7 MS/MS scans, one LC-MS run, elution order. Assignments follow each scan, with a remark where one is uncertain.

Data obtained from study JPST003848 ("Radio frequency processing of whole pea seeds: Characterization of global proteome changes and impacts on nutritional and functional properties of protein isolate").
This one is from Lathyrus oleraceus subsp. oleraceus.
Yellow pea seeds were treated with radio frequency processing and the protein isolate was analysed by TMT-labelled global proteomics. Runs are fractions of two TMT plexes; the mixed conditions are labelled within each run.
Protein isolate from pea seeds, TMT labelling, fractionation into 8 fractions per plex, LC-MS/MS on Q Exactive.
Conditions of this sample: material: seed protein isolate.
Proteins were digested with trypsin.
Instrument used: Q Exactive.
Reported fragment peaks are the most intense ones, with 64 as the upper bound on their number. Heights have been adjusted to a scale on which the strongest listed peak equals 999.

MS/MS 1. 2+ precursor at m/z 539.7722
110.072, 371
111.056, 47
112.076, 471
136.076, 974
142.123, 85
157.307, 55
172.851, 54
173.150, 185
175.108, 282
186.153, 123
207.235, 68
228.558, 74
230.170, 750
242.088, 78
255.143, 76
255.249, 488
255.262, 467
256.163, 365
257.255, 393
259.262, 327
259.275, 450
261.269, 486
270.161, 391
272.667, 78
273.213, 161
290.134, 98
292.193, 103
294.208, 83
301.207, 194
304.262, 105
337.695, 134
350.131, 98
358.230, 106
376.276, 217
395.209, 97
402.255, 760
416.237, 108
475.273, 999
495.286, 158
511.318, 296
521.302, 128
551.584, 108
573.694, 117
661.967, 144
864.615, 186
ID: unassigned

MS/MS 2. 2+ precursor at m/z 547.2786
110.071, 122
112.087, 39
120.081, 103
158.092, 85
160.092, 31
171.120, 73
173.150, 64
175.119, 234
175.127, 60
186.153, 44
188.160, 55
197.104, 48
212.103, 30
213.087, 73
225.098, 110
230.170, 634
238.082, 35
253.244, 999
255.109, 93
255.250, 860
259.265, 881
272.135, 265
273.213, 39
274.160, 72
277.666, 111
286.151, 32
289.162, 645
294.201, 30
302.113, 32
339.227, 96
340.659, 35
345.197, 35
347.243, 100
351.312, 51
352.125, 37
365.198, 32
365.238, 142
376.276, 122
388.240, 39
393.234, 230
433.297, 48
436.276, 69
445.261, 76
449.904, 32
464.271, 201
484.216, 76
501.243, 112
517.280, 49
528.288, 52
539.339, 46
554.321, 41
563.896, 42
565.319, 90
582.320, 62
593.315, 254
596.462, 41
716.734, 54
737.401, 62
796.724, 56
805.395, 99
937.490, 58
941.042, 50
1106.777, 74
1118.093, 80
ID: [TMT6plex]-YAEPDNR (tentative)
Peak assignments:
110.071, 122 = none
112.087, 39 = immonium R-NH3
120.081, 103 = none
158.092, 85 = y1-NH3
160.092, 31 = none
171.120, 73 = none
173.150, 64 = none
175.119, 234 = y1
175.127, 60 = none
186.153, 44 = none
188.160, 55 = none
197.104, 48 = none
212.103, 30 = none
213.087, 73 = none
225.098, 110 = none
230.170, 634 = whole tag
238.082, 35 = none
253.244, 999 = none
255.109, 93 = none
255.250, 860 = none
259.265, 881 = none
272.135, 265 = y2-NH3
273.213, 39 = none
274.160, 72 = none
277.666, 111 = none
286.151, 32 = none
289.162, 645 = y2
294.201, 30 = none
302.113, 32 = none
339.227, 96 = none
340.659, 35 = none
345.197, 35 = none
347.243, 100 = none
351.312, 51 = none
352.125, 37 = none
365.198, 32 = none
365.238, 142 = a1
376.276, 122 = none
388.240, 39 = none
393.234, 230 = b1
433.297, 48 = none
436.276, 69 = a2
445.261, 76 = none
449.904, 32 = none
464.271, 201 = b2
484.216, 76 = y4-NH3
501.243, 112 = y4
517.280, 49 = none
528.288, 52 = none
539.339, 46 = none
554.321, 41 = none
563.896, 42 = none
565.319, 90 = a3
582.320, 62 = none
593.315, 254 = b3
596.462, 41 = none
716.734, 54 = none
737.401, 62 = none
796.724, 56 = none
805.395, 99 = b5
937.490, 58 = none
941.042, 50 = none
1106.777, 74 = none
1118.093, 80 = none

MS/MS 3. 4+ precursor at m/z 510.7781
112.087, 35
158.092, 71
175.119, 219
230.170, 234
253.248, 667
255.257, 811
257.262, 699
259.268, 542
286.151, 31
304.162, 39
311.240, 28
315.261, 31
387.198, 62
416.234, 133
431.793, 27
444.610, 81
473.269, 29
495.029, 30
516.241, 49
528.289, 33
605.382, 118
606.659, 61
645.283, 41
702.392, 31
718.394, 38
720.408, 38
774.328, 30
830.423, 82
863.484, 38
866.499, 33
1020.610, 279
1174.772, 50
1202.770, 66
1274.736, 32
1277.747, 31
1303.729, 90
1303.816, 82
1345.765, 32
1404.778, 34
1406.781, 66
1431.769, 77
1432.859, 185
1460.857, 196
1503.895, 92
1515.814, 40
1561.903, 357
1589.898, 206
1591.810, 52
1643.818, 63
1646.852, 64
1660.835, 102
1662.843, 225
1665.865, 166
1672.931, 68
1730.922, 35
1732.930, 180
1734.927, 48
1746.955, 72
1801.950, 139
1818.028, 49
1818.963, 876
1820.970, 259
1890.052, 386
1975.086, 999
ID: [TMT6plex]-EK[TMT6plex]K[TMT6plex]EEEEM[Oxidation]ER (fairly confident)
Modified residues: a TMT 6/10/11-plex tag on the N-terminus, a TMT 6/10/11-plex tag on K2, a TMT 6/10/11-plex tag on K3 and oxidation on M8; Molecular formula: C77[13C]12H149N18[15N]3O30S; Error: +0.9 ppm; Share of listed intensity explained: 20%; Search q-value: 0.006; Organism: Pisum sativum
Peak assignments:
112.087, 35 = immonium R-NH3
158.092, 71 = y1-NH3
175.119, 219 = y1
230.170, 234 = whole tag
253.248, 667 = none
255.257, 811 = none
257.262, 699 = none
259.268, 542 = none
286.151, 31 = y2-H2O
304.162, 39 = y2
311.240, 28 = none
315.261, 31 = none
387.198, 62 = y3-CH4SO
416.234, 133 = none
431.793, 27 = none
444.610, 81 = b5 3+
473.269, 29 = none
495.029, 30 = none
516.241, 49 = y4-CH4SO
528.289, 33 = none
605.382, 118 = none
606.659, 61 = none
645.283, 41 = y5-CH4SO
702.392, 31 = none
718.394, 38 = none
720.408, 38 = none
774.328, 30 = y6-CH4SO
830.423, 82 = none
863.484, 38 = none
866.499, 33 = none
1020.610, 279 = none
1174.772, 50 = a4
1202.770, 66 = b4
1274.736, 32 = none
1277.747, 31 = none
1303.729, 90 = none
1303.816, 82 = none
1345.765, 32 = none
1404.778, 34 = none
1406.781, 66 = none
1431.769, 77 = none
1432.859, 185 = a6
1460.857, 196 = b6
1503.895, 92 = none
1515.814, 40 = none
1561.903, 357 = a7
1589.898, 206 = b7
1591.810, 52 = none
1643.818, 63 = none
1646.852, 64 = none
1660.835, 102 = none
1662.843, 225 = none
1665.865, 166 = none
1672.931, 68 = b8-CH4SO
1730.922, 35 = none
1732.930, 180 = none
1734.927, 48 = none
1746.955, 72 = none
1801.950, 139 = none
1818.028, 49 = none
1818.963, 876 = none
1820.970, 259 = none
1890.052, 386 = none
1975.086, 999 = none

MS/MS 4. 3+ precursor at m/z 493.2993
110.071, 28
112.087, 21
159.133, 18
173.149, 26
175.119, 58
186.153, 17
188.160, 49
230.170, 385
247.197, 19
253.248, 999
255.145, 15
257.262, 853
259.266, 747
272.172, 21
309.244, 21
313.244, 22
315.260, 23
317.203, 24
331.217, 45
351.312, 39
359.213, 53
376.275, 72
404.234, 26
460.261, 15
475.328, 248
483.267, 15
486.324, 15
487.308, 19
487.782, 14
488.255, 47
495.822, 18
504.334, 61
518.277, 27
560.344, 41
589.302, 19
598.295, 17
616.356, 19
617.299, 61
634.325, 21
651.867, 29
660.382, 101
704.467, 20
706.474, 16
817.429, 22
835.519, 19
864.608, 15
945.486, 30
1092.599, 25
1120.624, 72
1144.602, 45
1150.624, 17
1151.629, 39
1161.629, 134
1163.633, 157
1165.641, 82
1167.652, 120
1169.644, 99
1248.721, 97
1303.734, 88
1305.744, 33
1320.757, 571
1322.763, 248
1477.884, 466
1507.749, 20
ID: [TMT6plex]-EEEK[TMT6plex]AGK[TMT6plex] (fairly confident)
Modified residues: a TMT 6/10/11-plex tag on the N-terminus, a TMT 6/10/11-plex tag on K4 and a TMT 6/10/11-plex tag on K7; Molecular formula: C56[13C]12H115N12[15N]3O20; Error: +0.3 ppm; Share of listed intensity explained: 20%; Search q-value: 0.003; Organism: Pisum sativum
Peak assignments:
110.071, 28 = none
112.087, 21 = none
159.133, 18 = none
173.149, 26 = none
175.119, 58 = none
186.153, 17 = none
188.160, 49 = none
230.170, 385 = whole tag
247.197, 19 = none
253.248, 999 = none
255.145, 15 = none
257.262, 853 = none
259.266, 747 = none
272.172, 21 = none
309.244, 21 = none
313.244, 22 = none
315.260, 23 = none
317.203, 24 = none
331.217, 45 = a1
351.312, 39 = none
359.213, 53 = b1
376.275, 72 = y1
404.234, 26 = none
460.261, 15 = a2
475.328, 248 = none
483.267, 15 = none
486.324, 15 = y3-H2O
487.308, 19 = y3-NH3
487.782, 14 = b4 2+
488.255, 47 = b2
495.822, 18 = y5 2+
504.334, 61 = y3
518.277, 27 = none
560.344, 41 = y6 2+
589.302, 19 = a3
598.295, 17 = none
616.356, 19 = none
617.299, 61 = b3
634.325, 21 = none
651.867, 29 = none
660.382, 101 = none
704.467, 20 = none
706.474, 16 = none
817.429, 22 = none
835.519, 19 = none
864.608, 15 = none
945.486, 30 = none
1092.599, 25 = none
1120.624, 72 = none
1144.602, 45 = none
1150.624, 17 = none
1151.629, 39 = none
1161.629, 134 = none
1163.633, 157 = none
1165.641, 82 = none
1167.652, 120 = none
1169.644, 99 = none
1248.721, 97 = none
1303.734, 88 = none
1305.744, 33 = none
1320.757, 571 = none
1322.763, 248 = none
1477.884, 466 = p
1507.749, 20 = none

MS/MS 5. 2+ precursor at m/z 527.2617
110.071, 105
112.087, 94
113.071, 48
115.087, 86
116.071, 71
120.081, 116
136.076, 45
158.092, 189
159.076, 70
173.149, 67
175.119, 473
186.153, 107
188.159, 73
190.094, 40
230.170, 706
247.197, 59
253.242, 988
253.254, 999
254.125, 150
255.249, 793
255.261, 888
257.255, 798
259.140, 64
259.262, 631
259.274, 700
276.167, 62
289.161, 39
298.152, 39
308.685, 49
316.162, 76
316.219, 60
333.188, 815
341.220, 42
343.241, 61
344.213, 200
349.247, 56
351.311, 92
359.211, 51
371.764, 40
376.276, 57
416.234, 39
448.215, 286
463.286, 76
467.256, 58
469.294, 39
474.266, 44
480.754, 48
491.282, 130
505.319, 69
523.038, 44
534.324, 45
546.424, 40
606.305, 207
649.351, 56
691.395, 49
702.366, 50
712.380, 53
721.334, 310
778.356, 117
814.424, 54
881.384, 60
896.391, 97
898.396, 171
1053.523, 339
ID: [TMT6plex]-NFDDGTR (fairly confident)
Modified residues: a TMT 6/10/11-plex tag on the N-terminus; Molecular formula: C41[13C]4H69N12[15N]O16; Error: -0.1 ppm; Share of listed intensity explained: 34%; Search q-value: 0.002; Organism: Pisum sativum
Peak assignments:
110.071, 105 = none
112.087, 94 = immonium R-NH3
113.071, 48 = none
115.087, 86 = none
116.071, 71 = none
120.081, 116 = immonium F
136.076, 45 = none
158.092, 189 = y1-NH3
159.076, 70 = none
173.149, 67 = none
175.119, 473 = y1
186.153, 107 = none
188.159, 73 = none
190.094, 40 = none
230.170, 706 = whole tag
247.197, 59 = none
253.242, 988 = none
253.254, 999 = none
254.125, 150 = none
255.249, 793 = none
255.261, 888 = none
257.255, 798 = none
259.140, 64 = y2-NH3
259.262, 631 = none
259.274, 700 = none
276.167, 62 = y2
289.161, 39 = none
298.152, 39 = none
308.685, 49 = none
316.162, 76 = y3-NH3
316.219, 60 = a1
333.188, 815 = y3
341.220, 42 = none
343.241, 61 = none
344.213, 200 = b1
349.247, 56 = none
351.311, 92 = none
359.211, 51 = none
371.764, 40 = none
376.276, 57 = none
416.234, 39 = none
448.215, 286 = y4
463.286, 76 = a2
467.256, 58 = none
469.294, 39 = none
474.266, 44 = none
480.754, 48 = none
491.282, 130 = b2
505.319, 69 = none
523.038, 44 = none
534.324, 45 = none
546.424, 40 = none
606.305, 207 = b3
649.351, 56 = none
691.395, 49 = none
702.366, 50 = none
712.380, 53 = none
721.334, 310 = b4
778.356, 117 = b5
814.424, 54 = none
881.384, 60 = none
896.391, 97 = none
898.396, 171 = none
1053.523, 339 = p

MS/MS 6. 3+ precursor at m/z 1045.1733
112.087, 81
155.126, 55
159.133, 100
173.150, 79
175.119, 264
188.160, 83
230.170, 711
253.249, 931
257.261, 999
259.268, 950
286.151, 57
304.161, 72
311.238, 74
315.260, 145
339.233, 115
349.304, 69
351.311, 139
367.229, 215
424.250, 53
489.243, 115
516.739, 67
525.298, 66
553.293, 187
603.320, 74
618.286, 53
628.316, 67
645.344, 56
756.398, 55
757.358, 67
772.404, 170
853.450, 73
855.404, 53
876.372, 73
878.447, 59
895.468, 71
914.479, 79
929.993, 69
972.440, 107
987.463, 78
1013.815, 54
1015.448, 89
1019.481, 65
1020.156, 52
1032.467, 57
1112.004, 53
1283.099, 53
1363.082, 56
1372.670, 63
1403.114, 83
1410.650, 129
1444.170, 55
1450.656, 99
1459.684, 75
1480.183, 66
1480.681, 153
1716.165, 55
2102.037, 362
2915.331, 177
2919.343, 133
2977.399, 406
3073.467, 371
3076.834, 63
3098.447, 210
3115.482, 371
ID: [TMT6plex]-HGEWRPSYEK[TMT6plex]EEDEEEGQRER (fairly confident)
Modified residues: a TMT 6/10/11-plex tag on the N-terminus and a TMT 6/10/11-plex tag on K10; Molecular formula: C127[13C]8H203N37[15N]2O47; Error: +2.5 ppm; Share of listed intensity explained: 29%; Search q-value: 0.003
Peak assignments:
112.087, 81 = immonium R-NH3
155.126, 55 = none
159.133, 100 = none
173.150, 79 = none
175.119, 264 = y1
188.160, 83 = none
230.170, 711 = whole tag
253.249, 931 = none
257.261, 999 = none
259.268, 950 = none
286.151, 57 = y2-H2O
304.161, 72 = y2
311.238, 74 = none
315.260, 145 = none
339.233, 115 = a1
349.304, 69 = none
351.311, 139 = none
367.229, 215 = b1
424.250, 53 = b2
489.243, 115 = none
516.739, 67 = y8 2+
525.298, 66 = a3
553.293, 187 = b3
603.320, 74 = none
618.286, 53 = none
628.316, 67 = y5-NH3
645.344, 56 = y5
756.398, 55 = none
757.358, 67 = y6-NH3
772.404, 170 = none
853.450, 73 = none
855.404, 53 = none
876.372, 73 = none
878.447, 59 = b5-NH3
895.468, 71 = b5
914.479, 79 = none
929.993, 69 = none
972.440, 107 = none
987.463, 78 = none
1013.815, 54 = none
1015.448, 89 = y8-NH3
1019.481, 65 = none
1020.156, 52 = none
1032.467, 57 = y8
1112.004, 53 = none
1283.099, 53 = none
1363.082, 56 = none
1372.670, 63 = none
1403.114, 83 = none
1410.650, 129 = none
1444.170, 55 = none
1450.656, 99 = none
1459.684, 75 = none
1480.183, 66 = b20 2+
1480.681, 153 = b20 2+ isotope
1716.165, 55 = none
2102.037, 362 = b13
2915.331, 177 = none
2919.343, 133 = none
2977.399, 406 = none
3073.467, 371 = none
3076.834, 63 = none
3098.447, 210 = none
3115.482, 371 = none

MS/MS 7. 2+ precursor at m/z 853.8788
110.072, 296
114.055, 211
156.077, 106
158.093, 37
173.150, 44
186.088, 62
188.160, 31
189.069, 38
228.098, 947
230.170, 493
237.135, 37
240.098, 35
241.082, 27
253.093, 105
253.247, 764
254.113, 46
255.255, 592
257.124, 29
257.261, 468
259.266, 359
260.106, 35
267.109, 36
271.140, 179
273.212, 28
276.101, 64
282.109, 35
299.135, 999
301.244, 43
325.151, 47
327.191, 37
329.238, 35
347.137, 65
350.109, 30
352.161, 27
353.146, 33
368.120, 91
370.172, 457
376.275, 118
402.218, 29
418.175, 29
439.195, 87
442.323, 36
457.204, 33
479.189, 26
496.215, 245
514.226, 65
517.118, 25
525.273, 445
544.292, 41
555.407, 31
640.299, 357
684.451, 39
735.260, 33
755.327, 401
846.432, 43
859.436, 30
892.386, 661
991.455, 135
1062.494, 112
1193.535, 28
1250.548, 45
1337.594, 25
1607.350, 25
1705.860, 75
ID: [+42.0106]-ANAASGMAVHDDC[+45.9877]K[+229.1629] (fairly confident)
Peak assignments:
110.072, 296 = immonium H
114.055, 211 = b1
156.077, 106 = none
158.093, 37 = internal-NA-CO
173.150, 44 = none
186.088, 62 = internal-NA
188.160, 31 = none
189.069, 38 = internal-GM
228.098, 947 = b2
230.170, 493 = whole tag
237.135, 37 = internal-VH
240.098, 35 = none
241.082, 27 = none
253.093, 105 = internal-HD
253.247, 764 = none
254.113, 46 = none
255.255, 592 = none
257.124, 29 = internal-NAA
257.261, 468 = none
259.266, 359 = none
260.106, 35 = internal-GMA
267.109, 36 = none
271.140, 179 = a3
273.212, 28 = none
276.101, 64 = internal-SGM
282.109, 35 = b3-NH3
299.135, 999 = b3
301.244, 43 = none
325.151, 47 = none
327.191, 37 = none
329.238, 35 = none
347.137, 65 = internal-ASGM
350.109, 30 = none
352.161, 27 = b4-H2O
353.146, 33 = b4-NH3
368.120, 91 = internal-HDD
370.172, 457 = b4
376.275, 118 = y1
402.218, 29 = none
418.175, 29 = none
439.195, 87 = b5-H2O
442.323, 36 = none
457.204, 33 = b5
479.189, 26 = none
496.215, 245 = b6-H2O
514.226, 65 = b6
517.118, 25 = internal-HDDC[+45.9877]
525.273, 445 = y2
544.292, 41 = none
555.407, 31 = none
640.299, 357 = y3
684.451, 39 = none
735.260, 33 = none
755.327, 401 = y4
846.432, 43 = none
859.436, 30 = none
892.386, 661 = y5
991.455, 135 = y6
1062.494, 112 = y7
1193.535, 28 = y8
1250.548, 45 = y9
1337.594, 25 = y10
1607.350, 25 = none
1705.860, 75 = none